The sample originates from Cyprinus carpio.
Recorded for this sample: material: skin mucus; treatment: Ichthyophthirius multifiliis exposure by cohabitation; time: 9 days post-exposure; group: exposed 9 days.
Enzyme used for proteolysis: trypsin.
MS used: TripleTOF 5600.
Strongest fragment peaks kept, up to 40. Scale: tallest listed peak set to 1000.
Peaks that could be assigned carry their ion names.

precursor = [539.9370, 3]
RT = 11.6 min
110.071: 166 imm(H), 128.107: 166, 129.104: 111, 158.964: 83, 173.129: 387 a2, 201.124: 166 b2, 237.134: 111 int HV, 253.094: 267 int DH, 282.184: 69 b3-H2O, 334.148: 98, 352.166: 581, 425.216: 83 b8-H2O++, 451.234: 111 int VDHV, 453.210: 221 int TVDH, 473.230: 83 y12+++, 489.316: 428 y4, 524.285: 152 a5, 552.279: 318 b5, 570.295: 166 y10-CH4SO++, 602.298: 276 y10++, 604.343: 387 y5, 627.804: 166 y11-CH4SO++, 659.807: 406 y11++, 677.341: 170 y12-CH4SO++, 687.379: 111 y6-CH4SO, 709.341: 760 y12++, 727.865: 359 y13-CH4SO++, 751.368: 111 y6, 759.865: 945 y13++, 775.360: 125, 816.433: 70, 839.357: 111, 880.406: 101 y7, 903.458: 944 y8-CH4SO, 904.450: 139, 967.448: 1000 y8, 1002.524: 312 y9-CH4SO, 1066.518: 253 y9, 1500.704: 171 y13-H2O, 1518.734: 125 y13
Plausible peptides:
- VTVDHVSEM[Oxidation]DSVRK, high
Chemical formula: C66H112N20O25S
Monoisotopic mass: 1616.7828 Da
Precursor mass error: +3.9 ppm
Cleavages seen: 10 of 13
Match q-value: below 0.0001